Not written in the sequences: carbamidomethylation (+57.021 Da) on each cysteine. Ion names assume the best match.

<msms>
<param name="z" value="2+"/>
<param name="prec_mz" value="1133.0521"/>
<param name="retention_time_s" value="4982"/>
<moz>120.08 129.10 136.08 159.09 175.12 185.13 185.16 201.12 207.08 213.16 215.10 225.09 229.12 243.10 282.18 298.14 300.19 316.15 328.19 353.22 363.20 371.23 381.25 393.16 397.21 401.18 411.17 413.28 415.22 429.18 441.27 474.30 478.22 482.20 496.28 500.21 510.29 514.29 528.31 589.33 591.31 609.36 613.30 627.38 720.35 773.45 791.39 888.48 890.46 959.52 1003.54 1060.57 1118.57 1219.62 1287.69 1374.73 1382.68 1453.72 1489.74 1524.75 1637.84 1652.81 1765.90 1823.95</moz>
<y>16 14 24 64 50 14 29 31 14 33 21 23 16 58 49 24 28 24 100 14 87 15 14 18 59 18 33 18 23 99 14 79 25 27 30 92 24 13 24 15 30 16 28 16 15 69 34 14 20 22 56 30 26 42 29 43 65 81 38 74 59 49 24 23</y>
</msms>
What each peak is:
175.12  y1 +R
474.30  y4 +SIV
589.33  y5 +D
773.45  y7 +AI
888.48  y8 +D
959.52  y9 +A
1060.57  y10 +T
1287.69  y13 +GVA
1374.73  y14 +S
1489.74  y15 +D
1652.81  y16 +Y
1765.90  y17 +L
243.10  b2 +[Acetyl]-EA
429.18  b3 +W
500.21  b4 +A
613.30  b5 +L
225.09  b2-H2O
411.17  b3-H2O
482.20  b4-H2O
215.10  a2
401.18  a3
185.13  internal-AL
185.16  internal-IV-CO
201.12  internal-SI
213.16  internal-IV
229.12  internal-ID
282.18  internal-SIV-H2O
298.14  internal-IDS-H2O
300.19  internal-SIV
316.15  internal-IDS
415.22  internal-DSIV
136.08  imm. Y
159.09  imm. W
Best hit: [Acetyl]-EAWALYDSGVATADAIDSIVR, 85%
Mods: acetylation on the N-terminus; Molecular formula: C100H153N25O35; Theoretical neutral mass: 2264.0961 Da; Explained intensity: 54%; Cleavages seen: 14 of 20; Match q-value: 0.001; Source protein: L-gulonate 3-dehydrogenase (TDE_0610, Q73Q34); Residues: 203-223; Order taken from the database: E1-A2, G9-A11, A15-I16, S18-V20

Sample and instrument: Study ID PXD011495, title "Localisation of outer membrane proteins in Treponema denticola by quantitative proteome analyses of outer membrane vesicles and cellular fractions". The sample was prepared from Treponema denticola ATCC 35405. Sample conditions: strain: ATCC 35405. Cleavage enzyme: trypsin. Run on Q Exactive.